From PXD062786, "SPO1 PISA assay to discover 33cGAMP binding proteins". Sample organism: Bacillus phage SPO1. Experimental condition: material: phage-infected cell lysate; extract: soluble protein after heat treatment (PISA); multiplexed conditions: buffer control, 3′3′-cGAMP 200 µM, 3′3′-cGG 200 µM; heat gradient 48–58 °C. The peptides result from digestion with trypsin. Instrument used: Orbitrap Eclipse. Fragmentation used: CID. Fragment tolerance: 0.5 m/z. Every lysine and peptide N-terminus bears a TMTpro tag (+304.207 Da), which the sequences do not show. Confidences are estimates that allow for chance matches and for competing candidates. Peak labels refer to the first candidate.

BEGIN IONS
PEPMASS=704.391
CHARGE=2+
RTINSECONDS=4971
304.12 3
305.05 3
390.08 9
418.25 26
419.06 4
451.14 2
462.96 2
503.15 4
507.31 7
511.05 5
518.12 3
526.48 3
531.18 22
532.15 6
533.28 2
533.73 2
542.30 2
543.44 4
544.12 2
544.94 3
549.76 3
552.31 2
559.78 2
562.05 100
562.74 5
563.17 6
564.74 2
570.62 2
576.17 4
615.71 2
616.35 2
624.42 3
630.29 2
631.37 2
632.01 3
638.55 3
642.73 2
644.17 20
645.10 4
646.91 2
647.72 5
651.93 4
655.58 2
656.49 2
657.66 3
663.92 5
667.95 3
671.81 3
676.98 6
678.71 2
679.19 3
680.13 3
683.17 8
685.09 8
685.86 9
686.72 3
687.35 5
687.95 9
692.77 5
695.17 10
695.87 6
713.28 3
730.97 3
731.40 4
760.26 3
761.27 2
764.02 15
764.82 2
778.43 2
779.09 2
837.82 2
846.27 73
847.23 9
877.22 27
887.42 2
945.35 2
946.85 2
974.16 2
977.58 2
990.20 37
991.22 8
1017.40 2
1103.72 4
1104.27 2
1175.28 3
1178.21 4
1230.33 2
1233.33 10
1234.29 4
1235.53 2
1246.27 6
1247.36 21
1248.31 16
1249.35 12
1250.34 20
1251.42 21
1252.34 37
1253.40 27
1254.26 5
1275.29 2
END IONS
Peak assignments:
m/z 304.12: y2
m/z 390.08: a1
m/z 418.25: b1
m/z 419.06: b1 13C
m/z 503.15: a2
m/z 531.18: b2
m/z 532.15: b2 13C
m/z 562.05: y5
m/z 644.17: b3
m/z 645.10: b3 13C
m/z 676.98: y6
m/z 695.17: prec-H2O^2+
m/z 713.28: b4-H2O
m/z 731.40: b4
m/z 764.02: y7
m/z 764.82: y7 13C
m/z 846.27: b5
m/z 847.23: b5 13C
m/z 877.22: y8
m/z 990.20: y9
m/z 991.22: y9 13C
m/z 1017.40: b7
m/z 1104.27: b8
m/z 1233.33: b9
m/z 1234.29: b9 13C
Top hit: LILSDGNSER - 99%
Elemental formula: C53[13C]7H103N15[15N]2O21 | Monoisotopic mass: 1406.7690 Da | Bonds covered: 8 of 9 | Neutral mass: 1406.767 Da | Stretches of unproven order: G6-N7